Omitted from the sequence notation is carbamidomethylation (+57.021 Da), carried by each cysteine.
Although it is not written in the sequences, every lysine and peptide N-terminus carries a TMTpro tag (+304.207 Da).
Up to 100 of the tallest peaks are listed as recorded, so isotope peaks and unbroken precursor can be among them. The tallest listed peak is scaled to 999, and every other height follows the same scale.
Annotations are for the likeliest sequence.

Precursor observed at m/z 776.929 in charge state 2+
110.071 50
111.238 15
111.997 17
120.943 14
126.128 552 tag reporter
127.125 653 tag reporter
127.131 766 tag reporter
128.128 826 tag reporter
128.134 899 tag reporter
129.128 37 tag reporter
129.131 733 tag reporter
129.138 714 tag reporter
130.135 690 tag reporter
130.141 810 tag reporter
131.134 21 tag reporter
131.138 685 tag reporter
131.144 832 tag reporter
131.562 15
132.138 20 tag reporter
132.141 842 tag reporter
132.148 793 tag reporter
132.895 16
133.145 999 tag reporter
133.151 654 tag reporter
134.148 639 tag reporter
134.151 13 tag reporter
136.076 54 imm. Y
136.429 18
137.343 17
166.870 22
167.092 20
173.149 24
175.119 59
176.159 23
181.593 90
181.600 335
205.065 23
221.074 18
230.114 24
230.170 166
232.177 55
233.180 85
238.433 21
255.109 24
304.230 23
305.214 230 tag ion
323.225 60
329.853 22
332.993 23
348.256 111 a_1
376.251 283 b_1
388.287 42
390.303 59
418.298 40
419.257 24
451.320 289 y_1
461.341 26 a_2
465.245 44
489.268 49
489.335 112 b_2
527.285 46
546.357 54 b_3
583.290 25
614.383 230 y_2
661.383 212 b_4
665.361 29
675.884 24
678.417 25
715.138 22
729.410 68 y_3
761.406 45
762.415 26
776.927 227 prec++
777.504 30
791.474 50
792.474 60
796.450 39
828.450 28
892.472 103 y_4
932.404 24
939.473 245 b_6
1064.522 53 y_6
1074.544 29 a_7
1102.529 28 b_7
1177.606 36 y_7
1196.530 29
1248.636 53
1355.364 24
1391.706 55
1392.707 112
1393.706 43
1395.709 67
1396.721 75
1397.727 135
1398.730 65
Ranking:
1. ALGDYDYK, probability 0.99
Calculated mass: 1551.8430 Da
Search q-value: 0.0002
Species: Mus musculus
Order not shown by the fragments: none

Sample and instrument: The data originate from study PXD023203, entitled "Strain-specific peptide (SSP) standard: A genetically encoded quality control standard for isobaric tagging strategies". Taxon: Mus musculus. Mouse liver proteins digested with trypsin, peptides labelled with TMTpro 16-plex, pooled 1:1 across channels, C18 SPE; Orbitrap Eclipse LC-MS with hrMS2, SPS-MS3 or RTS-MS3 acquisition, with or without FAIMS. The digestion used trypsin. Fragmentation by HCD; spectra measured on Orbitrap Eclipse.